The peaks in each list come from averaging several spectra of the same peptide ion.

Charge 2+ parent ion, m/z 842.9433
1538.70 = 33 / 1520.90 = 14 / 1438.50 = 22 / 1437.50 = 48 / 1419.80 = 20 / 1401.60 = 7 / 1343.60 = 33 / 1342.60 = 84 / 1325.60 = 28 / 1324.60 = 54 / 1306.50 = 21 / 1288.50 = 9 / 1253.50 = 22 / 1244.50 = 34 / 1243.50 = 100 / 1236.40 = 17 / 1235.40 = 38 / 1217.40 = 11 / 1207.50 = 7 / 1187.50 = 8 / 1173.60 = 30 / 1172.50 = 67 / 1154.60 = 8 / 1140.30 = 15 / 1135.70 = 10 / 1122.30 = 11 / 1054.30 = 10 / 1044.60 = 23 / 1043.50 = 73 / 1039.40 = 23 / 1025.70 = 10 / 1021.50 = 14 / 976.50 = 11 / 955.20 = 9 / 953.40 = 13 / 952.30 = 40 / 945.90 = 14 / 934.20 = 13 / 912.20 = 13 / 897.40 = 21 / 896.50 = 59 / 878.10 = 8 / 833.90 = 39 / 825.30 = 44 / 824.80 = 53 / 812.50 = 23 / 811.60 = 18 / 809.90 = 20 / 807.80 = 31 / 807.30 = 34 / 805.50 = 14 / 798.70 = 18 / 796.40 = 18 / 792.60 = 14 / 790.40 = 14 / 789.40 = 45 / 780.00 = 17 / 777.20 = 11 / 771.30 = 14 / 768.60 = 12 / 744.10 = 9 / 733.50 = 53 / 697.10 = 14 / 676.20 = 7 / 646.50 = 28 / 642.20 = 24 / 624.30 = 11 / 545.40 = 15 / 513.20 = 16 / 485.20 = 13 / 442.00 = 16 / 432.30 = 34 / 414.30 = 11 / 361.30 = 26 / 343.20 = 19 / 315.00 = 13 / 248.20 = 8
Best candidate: DGGIVAEFYSTIALTK, probability 99%
PTMs: none; Molecular formula: C77H121N17O25; Monoisotopic mass: 1683.8720 Da; Species: Schizosaccharomyces pombe; Order not shown by the fragments: D1-I4
Labelled peaks:
ion	m/z
y2	248.20
y3	361.30
y4	432.30
y5	545.40
y6	646.50
y7	733.50
y8	896.50
y9	1043.50
y10	1172.50
y11	1243.50
y12	1342.60
b5	442.00
b6	513.20
b7	642.20
b8	789.40
b9	952.30
b10	1039.40
b11	1140.30
b12	1253.50
b13	1324.60
b14	1437.50
b15	1538.70
y10-H2O	1154.60
b7-H2O	624.30
b8-H2O	771.30
b10-H2O	1021.50
b11-H2O	1122.30
b13-H2O	1306.50
a4	315.00
a6	485.20
b4 or y3-H2O	343.20
y4-H2O or a5	414.30
precursor-H2O++	833.90
b8 13C	790.40
y8 13C	897.40
b9 13C	953.40
y9 13C	1044.60
y10 13C	1173.60
y11 13C	1244.50
b13 13C	1325.60
y12 13C	1343.60
b14 13C	1438.50

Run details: The sample is from Schizosaccharomyces pombe. The data were collected using CID fragmentation. Low-resolution MS/MS; allow 0.5 m/z on fragment masses.